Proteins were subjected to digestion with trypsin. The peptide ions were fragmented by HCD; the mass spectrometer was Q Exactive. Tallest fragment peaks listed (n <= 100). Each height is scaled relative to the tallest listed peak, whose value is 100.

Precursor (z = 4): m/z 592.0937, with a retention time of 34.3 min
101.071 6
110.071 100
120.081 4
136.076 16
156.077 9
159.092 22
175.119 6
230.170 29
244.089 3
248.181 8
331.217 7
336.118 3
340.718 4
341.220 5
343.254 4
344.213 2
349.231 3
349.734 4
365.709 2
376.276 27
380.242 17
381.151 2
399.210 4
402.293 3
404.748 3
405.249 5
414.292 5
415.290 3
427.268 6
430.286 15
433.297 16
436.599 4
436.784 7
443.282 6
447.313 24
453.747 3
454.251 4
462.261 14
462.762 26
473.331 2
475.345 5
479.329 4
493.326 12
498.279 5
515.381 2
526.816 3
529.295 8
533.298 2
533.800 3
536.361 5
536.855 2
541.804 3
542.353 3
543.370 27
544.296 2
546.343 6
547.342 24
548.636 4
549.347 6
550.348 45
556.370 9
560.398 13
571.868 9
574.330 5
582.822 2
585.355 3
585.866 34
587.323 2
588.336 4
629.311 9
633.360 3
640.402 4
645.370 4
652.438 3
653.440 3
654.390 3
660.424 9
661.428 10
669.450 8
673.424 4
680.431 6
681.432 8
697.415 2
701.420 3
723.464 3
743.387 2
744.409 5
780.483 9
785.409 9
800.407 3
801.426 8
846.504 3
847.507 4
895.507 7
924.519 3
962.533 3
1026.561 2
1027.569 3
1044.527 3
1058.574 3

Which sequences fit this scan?
* (+229.16)-K(+229.16)GDLLNAHYDGYLAK(+229.16) (almost certain, 99%)

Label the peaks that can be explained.
376.276	y1
447.313	y2
560.398	y3
723.464	y4
780.483	y5
895.507	y6
1058.574	y7
380.242	b3^2
436.784	b4^2
493.326	b5^2
550.348	b6^2
585.866	b7^2
654.390	b8^2
436.599	b8^3
529.295	b10^3
430.286	y2-17
543.370	y3-17
336.118	internal YDG
341.220	internal LLN
110.071	imm H
136.076	imm Y
230.170	whole tag

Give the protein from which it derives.
Peptidyl-prolyl cis-trans isomerase FKBP7 (FKBP7, Q9Y680), residues 52 to 66.

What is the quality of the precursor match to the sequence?
The calculated value is m/z 592.0925, and the resulting error is +2.0 ppm.